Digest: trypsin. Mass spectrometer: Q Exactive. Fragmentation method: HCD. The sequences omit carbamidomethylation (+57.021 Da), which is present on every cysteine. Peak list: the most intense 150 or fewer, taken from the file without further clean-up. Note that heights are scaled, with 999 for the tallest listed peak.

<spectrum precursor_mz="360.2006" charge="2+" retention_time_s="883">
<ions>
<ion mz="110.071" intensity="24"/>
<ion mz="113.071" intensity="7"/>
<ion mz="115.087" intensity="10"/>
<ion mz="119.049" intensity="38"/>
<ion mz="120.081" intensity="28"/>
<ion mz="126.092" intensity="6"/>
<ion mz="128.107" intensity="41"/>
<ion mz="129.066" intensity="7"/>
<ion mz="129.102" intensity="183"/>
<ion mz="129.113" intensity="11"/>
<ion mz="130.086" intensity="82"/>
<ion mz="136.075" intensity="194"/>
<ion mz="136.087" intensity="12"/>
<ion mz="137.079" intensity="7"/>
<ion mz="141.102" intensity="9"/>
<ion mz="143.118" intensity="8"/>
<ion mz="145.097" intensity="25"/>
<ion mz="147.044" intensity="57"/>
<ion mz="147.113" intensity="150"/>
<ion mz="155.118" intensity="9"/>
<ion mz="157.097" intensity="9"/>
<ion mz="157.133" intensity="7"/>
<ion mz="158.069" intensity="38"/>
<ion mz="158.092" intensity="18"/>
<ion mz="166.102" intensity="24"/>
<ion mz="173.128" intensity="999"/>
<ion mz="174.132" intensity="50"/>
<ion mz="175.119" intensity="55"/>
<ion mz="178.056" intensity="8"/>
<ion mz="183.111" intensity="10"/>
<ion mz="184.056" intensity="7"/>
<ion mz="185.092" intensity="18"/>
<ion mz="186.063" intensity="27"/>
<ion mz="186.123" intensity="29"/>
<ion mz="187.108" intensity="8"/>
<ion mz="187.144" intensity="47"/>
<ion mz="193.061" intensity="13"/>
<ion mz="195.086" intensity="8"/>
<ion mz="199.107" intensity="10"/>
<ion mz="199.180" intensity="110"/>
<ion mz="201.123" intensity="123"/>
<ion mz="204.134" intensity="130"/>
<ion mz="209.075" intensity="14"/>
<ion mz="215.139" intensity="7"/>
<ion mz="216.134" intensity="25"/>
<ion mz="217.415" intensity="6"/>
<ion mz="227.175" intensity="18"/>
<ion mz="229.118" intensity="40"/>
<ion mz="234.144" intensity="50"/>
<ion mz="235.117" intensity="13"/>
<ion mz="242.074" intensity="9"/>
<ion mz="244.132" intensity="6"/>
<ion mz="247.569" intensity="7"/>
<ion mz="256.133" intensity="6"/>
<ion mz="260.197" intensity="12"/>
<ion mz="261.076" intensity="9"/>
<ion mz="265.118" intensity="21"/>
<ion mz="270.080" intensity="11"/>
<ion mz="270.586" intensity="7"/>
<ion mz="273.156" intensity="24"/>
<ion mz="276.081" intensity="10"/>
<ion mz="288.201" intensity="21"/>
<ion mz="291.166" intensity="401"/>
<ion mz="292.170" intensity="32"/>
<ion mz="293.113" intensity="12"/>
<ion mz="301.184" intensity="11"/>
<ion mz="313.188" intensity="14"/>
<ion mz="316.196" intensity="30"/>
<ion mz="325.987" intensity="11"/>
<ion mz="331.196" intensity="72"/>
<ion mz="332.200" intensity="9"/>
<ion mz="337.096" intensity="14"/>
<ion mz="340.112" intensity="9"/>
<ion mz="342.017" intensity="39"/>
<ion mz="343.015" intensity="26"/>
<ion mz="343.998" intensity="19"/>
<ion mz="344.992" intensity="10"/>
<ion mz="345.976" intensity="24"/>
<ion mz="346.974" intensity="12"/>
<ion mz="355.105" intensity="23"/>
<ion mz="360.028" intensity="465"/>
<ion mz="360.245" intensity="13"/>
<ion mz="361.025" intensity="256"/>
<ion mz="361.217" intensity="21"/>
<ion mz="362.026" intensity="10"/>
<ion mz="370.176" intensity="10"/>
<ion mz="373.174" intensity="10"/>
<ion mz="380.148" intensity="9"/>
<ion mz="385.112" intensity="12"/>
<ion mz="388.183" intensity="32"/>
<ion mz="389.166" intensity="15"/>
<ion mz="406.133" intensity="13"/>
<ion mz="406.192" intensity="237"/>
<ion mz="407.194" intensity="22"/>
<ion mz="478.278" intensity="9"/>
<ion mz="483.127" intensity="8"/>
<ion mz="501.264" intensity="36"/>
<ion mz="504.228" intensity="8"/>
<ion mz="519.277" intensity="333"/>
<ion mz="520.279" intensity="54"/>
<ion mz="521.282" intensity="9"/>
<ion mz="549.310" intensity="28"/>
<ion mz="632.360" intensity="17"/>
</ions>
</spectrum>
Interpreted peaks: {"147.11": "y1", "204.13": "y2", "291.17": "y3", "406.19": "y4", "519.28": "y5", "632.36": "y6", "201.12": "b2", "129.10": "y1-18", "130.09": "y1-17", "186.12": "y2-18", "187.11": "y2-17", "273.16": "y3-18", "388.18": "y4-18", "389.17": "y4-17", "195.09": "y4-17^2", "501.26": "y5-18", "183.11": "b2-18", "173.13": "a2", "199.18": "internal LI-28", "227.18": "internal LI", "229.12": "internal ID", "373.17": "internal IDSG", "174.13": "a2 iso1", "292.17": "y3 iso1", "407.19": "y4 iso1", "520.28": "y5 iso1", "521.28": "y5 iso2"}
Possible sequences:
* SLIDSGK [high, 99%]
PTMs: none; Calculated monoisotopic mass: 718.3861 Da; Mass error: +0.7 ppm; Matched intensity: 59%; Cleavages seen: 6 of 6; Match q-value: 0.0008; Residues the ladder does not order: none